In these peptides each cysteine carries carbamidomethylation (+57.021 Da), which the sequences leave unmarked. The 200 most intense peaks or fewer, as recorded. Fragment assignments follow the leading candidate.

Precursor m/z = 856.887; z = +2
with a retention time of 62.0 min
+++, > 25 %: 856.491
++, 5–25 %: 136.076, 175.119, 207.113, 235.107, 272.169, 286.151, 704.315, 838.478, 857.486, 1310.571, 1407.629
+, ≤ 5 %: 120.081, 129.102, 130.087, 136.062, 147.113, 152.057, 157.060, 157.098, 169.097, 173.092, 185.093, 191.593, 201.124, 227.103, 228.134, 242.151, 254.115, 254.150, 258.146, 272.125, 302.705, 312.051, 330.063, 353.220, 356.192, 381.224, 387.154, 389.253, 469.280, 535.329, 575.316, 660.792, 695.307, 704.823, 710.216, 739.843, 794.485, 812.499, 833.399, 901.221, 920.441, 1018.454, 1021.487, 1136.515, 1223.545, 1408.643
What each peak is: 175.119 is y1 +R; 389.253 is y3 +LT; 575.316 is y5 +AD; 833.399 is y7 +EE; 920.441 is y8 +S; 1021.487 is y9 +T; 1136.515 is y10 +D; 1223.545 is y11 +S; 1310.571 is y12 +S; 1407.629 is y13 +P; 704.315 is y13²⁺; 739.843 is y14²⁺ +A; 235.107 is b2 +AY; 695.307 is y13-H2O²⁺; 207.113 is a2; 157.098 is int PS-CO; 169.097 is int AP; 185.093 is int PS; 254.115 is int PSS-H2O; 272.125 is int PSS; 387.154 is int PSSD; 136.076 is immonium Y; 704.823 is y13²⁺+i; 1408.643 is y13+i
Call: AYAPSSDTSEEADLTR
Certainty: 0.99
Other contenders: none found
Modifications: none
Formula: C70H109N19O31
Calculated mass: 1711.7537 Da
Bond coverage: 11 of 15
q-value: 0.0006
Observed mass: 1711.759 Da

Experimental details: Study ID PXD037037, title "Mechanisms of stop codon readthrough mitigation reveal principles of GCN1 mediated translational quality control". The study's record names Caenorhabditis elegans and Homo sapiens. Proteins were proteolysed with trypsin. Tandem mass spectra were obtained on Q Exactive HF by means of HCD fragmentation.